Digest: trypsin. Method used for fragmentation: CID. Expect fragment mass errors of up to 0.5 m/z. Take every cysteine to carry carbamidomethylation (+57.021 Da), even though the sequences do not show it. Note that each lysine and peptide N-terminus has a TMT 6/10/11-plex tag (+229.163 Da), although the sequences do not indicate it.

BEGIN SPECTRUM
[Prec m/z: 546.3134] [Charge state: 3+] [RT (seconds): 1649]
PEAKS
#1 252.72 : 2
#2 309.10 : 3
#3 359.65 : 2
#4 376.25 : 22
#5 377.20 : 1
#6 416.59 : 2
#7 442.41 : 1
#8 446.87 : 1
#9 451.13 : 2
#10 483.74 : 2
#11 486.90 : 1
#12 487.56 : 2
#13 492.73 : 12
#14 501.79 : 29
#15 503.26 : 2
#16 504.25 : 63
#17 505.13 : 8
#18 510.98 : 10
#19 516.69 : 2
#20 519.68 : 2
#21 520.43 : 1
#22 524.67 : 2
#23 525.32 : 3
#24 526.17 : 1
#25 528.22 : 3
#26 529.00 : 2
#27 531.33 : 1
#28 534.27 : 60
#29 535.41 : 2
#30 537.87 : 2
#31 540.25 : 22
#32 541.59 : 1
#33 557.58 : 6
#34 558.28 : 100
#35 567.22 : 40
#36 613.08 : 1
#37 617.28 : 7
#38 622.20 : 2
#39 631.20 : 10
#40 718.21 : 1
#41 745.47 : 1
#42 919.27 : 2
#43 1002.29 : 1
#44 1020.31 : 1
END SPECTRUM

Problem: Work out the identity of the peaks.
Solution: y1 = 376.25; y2 = 504.25; y3 = 617.28; y3++ = 309.10; y4++ = 359.65; b6++ = 416.59; b8++ = 510.98; b9++ = 567.22; y8-H2O++ = 516.69; b8-H2O++ = 501.79; b9-H2O++ = 558.28; b10-H2O++ = 622.20; b10++ or y10-H2O++ = 631.20; parent-H2O+++ = 540.25; y1 M+1 = 377.20; y2 M+1 = 505.13

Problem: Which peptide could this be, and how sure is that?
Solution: {"QTQSASSTLQK": "secure, 99%"}

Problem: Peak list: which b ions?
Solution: b6, b8 and b9.

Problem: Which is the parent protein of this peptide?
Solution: Mitogen-activated protein kinase kinase kinase kinase 4 (Map4k4, P97820), residues 833 to 843.

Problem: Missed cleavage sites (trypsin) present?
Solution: Count: 0.